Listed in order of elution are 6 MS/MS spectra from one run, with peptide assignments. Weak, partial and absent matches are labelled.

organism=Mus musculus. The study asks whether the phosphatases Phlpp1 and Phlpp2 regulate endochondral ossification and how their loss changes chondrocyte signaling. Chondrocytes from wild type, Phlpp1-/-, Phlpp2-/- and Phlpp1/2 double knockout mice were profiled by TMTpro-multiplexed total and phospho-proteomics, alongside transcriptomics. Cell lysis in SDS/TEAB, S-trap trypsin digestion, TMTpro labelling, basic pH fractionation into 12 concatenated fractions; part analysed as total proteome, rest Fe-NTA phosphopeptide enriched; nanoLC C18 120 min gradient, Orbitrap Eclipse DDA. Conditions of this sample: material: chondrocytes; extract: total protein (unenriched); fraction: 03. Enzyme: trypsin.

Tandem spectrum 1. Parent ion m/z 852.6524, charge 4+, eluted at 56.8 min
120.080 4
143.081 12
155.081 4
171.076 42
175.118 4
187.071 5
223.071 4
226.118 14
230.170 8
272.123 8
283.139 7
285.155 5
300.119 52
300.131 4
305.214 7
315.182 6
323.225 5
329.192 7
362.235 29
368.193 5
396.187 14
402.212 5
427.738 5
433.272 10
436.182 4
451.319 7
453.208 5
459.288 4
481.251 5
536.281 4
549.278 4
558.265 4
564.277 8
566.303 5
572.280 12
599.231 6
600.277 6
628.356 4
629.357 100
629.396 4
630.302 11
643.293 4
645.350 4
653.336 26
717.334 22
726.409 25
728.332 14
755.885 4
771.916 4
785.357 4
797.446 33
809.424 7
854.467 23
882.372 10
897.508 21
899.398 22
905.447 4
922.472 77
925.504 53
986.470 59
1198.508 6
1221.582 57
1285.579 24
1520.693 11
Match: [TMTpro]-GPP[Oxidation]GPAGAP[Oxidation]GP[Oxidation]QGFQGNPGEP[Oxidation]GEP[Oxidation]GVSGPM[Oxidation]GPR [outside chance]; alternatively [TMTpro]-GPP[Oxidation]GPAGAP[Oxidation]GPQGFQGNP[Oxidation]GEP[Oxidation]GEP[Oxidation]GVSGP[Oxidation]MGPR [outside chance]
These differ only in where the modification sits.
Annotated peaks (first sequence): 175.118 is y1 | 329.192 is y3 | 630.302 is y6 | 717.334 is y7 | 986.470 is y10 | 558.265 is y11 2+ | 1285.579 is y13 | 643.293 is y13 2+ | 362.235 is b1 | 459.288 is b2 | 629.357 is b4 | 726.409 is b5 | 797.446 is b6 | 854.467 is b7 | 925.504 is b8 | 566.303 is y6-CH4SO | 653.336 is y7-CH4SO | 809.424 is y9-CH4SO | 922.472 is y10-CH4SO | 1221.582 is y13-CH4SO | 897.508 is a8 | 143.081 is internal P[Oxidation]G-CO | 155.081 is internal GP | 171.076 is internal P[Oxidation]G | 187.071 is internal GE | 226.118 is internal GPA | 283.139 is internal GPAG | 300.119 is internal GEP[Oxidation] | 300.131 is internal QGN | 396.187 is internal P[Oxidation]GPAG | 120.080 is imm F | 305.214 is tag ion

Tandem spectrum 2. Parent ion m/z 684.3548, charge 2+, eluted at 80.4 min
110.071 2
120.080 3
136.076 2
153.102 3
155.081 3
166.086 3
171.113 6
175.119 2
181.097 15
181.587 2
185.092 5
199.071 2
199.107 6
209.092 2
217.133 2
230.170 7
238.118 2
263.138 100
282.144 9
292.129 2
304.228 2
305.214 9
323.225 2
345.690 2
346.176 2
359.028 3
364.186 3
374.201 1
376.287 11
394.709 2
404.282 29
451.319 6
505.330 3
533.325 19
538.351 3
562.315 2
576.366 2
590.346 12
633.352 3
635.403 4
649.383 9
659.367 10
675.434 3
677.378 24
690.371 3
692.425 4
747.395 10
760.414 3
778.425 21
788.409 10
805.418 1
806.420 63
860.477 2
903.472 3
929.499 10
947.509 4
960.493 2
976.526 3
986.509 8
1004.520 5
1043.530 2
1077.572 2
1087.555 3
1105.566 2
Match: [TMTpro]-VEGSEPTTPF [secure]
Calculated monoisotopic mass: 1366.6941 Da
Precursor mass error: +0.7 ppm
Annotated peaks: 166.086 is y1 | 263.138 is y2 | 364.186 is y3 | 404.282 is b1 | 533.325 is b2 | 590.346 is b3 | 677.378 is b4 | 806.420 is b5 | 903.472 is b6 | 1004.520 is b7 | 1105.566 is b8 | 346.176 is y3-H2O | 659.367 is b4-H2O | 788.409 is b5-H2O | 986.509 is b7-H2O | 1087.555 is b8-H2O | 376.287 is a1 | 505.330 is a2 | 649.383 is a4 | 778.425 is a5 | 976.526 is a7 | 1077.572 is a8 | 171.113 is internal PT-CO | 181.097 is internal PT-H2O | 199.107 is internal PT | 120.080 is imm F | 305.214 is tag ion

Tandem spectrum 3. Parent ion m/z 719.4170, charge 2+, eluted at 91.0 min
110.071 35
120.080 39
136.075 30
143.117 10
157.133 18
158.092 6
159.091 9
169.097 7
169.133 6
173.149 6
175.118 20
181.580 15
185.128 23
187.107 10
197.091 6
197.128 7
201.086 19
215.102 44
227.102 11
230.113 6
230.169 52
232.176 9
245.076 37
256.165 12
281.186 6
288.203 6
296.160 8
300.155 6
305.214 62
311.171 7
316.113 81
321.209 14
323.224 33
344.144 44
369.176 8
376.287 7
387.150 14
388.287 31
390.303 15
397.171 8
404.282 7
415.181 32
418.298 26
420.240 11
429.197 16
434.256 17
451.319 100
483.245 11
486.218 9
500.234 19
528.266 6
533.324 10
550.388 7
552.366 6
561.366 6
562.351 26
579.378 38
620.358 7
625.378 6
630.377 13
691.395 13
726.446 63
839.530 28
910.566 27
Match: VDEAIALFQK[TMTpro] [secure]
Calculated monoisotopic mass: 1436.8200 Da
Precursor mass error: -0.4 ppm
Annotated peaks: 451.319 is y1 | 579.378 is y2 | 726.446 is y3 | 839.530 is y4 | 910.566 is y5 | 215.102 is b2 | 344.144 is b3 | 415.181 is b4 | 528.266 is b5 | 561.366 is y2-H2O | 562.351 is y2-NH3 | 197.091 is b2-H2O | 397.171 is b4-H2O | 187.107 is a2 | 256.165 is internal AIA | 316.113 is internal DEA | 429.197 is internal DEAI | 120.080 is imm F | 305.214 is tag ion

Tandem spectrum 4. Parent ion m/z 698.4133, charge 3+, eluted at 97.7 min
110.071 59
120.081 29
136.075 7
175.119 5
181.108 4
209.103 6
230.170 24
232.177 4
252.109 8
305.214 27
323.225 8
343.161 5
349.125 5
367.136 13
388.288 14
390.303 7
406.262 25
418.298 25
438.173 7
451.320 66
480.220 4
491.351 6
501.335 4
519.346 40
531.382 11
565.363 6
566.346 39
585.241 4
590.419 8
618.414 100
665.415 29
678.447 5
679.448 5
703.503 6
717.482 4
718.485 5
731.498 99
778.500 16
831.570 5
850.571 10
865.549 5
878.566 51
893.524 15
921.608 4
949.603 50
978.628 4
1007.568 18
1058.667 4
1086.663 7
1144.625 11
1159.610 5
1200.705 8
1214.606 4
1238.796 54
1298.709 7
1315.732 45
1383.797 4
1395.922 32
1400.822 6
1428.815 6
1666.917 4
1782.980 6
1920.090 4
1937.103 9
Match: [TMTpro]-TIVLFAHNDLVDK[TMTpro] [secure]
Calculated monoisotopic mass: 2092.2178 Da
Precursor mass error: +0.1 ppm
Annotated peaks: 451.320 is y1 | 566.346 is y2 | 665.415 is y3 | 778.500 is y4 | 893.524 is y5 | 1007.568 is y6 | 1144.625 is y7 | 406.262 is b1 | 519.346 is b2 | 618.414 is b3 | 731.498 is b4 | 878.566 is b5 | 949.603 is b6 | 1086.663 is b7 | 1200.705 is b8 | 1315.732 is b9 | 1428.815 is b10 | 501.335 is b2-H2O | 1298.709 is b9-NH3 | 491.351 is a2 | 590.419 is a3 | 703.503 is a4 | 850.571 is a5 | 921.608 is a6 | 1058.667 is a7 | 1400.822 is a10 | 181.108 is internal AH-CO | 209.103 is internal AH | 252.109 is internal HN | 343.161 is internal NDL | 367.136 is internal HND | 438.173 is internal AHND | 480.220 is internal HNDL | 110.071 is imm H | 120.081 is imm F | 305.214 is tag ion

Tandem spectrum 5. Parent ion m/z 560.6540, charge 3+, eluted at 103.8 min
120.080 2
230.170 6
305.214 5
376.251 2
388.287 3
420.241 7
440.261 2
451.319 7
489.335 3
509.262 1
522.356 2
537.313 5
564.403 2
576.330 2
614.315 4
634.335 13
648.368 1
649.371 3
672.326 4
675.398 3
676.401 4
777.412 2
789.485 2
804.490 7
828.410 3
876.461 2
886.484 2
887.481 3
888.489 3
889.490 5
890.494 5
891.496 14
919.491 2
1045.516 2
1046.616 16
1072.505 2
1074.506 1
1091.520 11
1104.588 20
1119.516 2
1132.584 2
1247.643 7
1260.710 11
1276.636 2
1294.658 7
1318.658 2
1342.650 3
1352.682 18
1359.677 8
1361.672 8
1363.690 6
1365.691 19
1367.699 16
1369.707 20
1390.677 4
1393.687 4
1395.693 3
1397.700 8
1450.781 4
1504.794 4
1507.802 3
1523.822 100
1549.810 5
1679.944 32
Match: unassigned

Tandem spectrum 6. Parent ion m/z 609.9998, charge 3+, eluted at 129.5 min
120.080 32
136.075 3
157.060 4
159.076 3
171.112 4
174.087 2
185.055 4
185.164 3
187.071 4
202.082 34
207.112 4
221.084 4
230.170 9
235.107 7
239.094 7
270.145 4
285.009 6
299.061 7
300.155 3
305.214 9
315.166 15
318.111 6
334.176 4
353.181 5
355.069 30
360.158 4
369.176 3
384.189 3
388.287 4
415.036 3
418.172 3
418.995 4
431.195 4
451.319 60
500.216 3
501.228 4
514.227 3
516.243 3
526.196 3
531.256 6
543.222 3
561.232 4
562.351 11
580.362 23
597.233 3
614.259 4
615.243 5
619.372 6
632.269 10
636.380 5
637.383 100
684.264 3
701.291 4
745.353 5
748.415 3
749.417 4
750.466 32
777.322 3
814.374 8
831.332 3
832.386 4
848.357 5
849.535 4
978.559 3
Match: SNLMDAISFVLGEK[TMTpro] [secure]
Calculated monoisotopic mass: 1826.9773 Da
Precursor mass error: +0.2 ppm
Annotated peaks: 451.319 is y1 | 580.362 is y2 | 637.383 is y3 | 750.466 is y4 | 849.535 is y5 | 202.082 is b2 | 315.166 is b3 | 561.232 is b5 | 632.269 is b6 | 745.353 is b7 | 832.386 is b8 | 562.351 is y2-H2O | 619.372 is y3-H2O | 748.415 is y11-H2O 2+ | 185.055 is b2-NH3 | 543.222 is b5-H2O | 614.259 is b6-H2O | 615.243 is b6-NH3 | 814.374 is b8-H2O | 174.087 is a2 | 159.076 is internal DA-CO | 171.112 is internal LG | 187.071 is internal DA | 207.112 is internal SF-CO | 235.107 is internal SF | 300.155 is internal DAI | 318.111 is internal MDA | 334.176 is internal SFV | 360.158 is internal LMD | 431.195 is internal LMDA | 120.080 is imm F | 305.214 is tag ion